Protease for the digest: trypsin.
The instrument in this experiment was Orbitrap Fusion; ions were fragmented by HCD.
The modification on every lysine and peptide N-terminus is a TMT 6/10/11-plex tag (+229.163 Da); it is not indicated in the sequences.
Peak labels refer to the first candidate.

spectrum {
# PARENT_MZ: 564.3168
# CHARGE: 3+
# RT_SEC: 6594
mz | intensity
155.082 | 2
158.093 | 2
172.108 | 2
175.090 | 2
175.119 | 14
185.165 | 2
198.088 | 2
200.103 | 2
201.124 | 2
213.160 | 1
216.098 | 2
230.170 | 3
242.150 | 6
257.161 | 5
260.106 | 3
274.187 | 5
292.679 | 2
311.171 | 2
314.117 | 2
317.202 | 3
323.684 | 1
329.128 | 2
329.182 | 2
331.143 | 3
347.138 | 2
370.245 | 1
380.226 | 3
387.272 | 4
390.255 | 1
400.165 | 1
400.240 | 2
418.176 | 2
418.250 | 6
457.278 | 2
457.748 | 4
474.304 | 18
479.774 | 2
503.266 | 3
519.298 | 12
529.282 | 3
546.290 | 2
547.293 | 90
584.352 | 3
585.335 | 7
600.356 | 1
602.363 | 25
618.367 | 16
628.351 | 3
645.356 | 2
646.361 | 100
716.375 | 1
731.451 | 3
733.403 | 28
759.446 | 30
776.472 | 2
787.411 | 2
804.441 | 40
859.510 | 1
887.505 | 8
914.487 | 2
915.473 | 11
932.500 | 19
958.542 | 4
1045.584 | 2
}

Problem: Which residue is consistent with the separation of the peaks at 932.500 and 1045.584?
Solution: Subtraction gives 113.084, which matches the residue mass of leucine or isoleucine (L/I) (113.084).

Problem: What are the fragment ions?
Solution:
ion	m/z
y1+ +R	175.119
y2+ +V	274.187
y3+ +L	387.272
y4+ +S	474.304
y5+ +Q	602.363
y6+ +M	733.403
y7+ +A	804.441
y8+ +Q	932.500
y9+ +L	1045.584
b1+ +S	317.202
b2+ +T	418.250
b3+ +E	547.293
b4+ +V	646.361
b5+ +L	759.446
b6+ +Q	887.505
b7+ +A	958.542
y1-NH3+	158.093
y2-NH3+	257.161
y3-NH3+	370.245
y4-NH3+	457.278
y5-H2O+	584.352
y5-NH3+	585.335
y5-H2O++	292.679
y6-NH3+	716.375
y7-NH3+	787.411
y8-H2O+	914.487
y8-NH3+	915.473
y8-H2O++	457.748
b2-H2O+	400.240
b3-H2O+	529.282
b4-H2O+	628.351
a2+	390.255
a3+	519.298
a4+	618.367
a5+	731.451
a6+	859.510
int(QA-CO)	172.108
int(VL-CO)	185.165
int(QS-H2O)	198.088
int(QA)	200.103
int(SL)	201.124
int(VL)	213.160
int(QS)	216.098
int(LQ)	242.150
int(MQ)	260.106
int(QSL-H2O)	311.171
int(MQS-H2O)	329.128
int(QSL)	329.182
int(QAM)	331.143
int(MQS)	347.138
int(AMQS)	418.176
cleaved tag	230.170

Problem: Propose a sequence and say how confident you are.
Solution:
1. STEVLQAMQSLVR [very strong]

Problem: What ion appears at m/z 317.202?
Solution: The peak at m/z 317.202 comes from b1+, that is, the first residue (S), charge 1+.

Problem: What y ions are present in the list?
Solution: y1, y2, y3, y4, y5, y6, y7, y8 and y9.

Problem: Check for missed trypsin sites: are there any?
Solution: Count: 0.

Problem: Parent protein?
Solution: GH14561p (Vps24, Q9VN02), residues 107 to 119.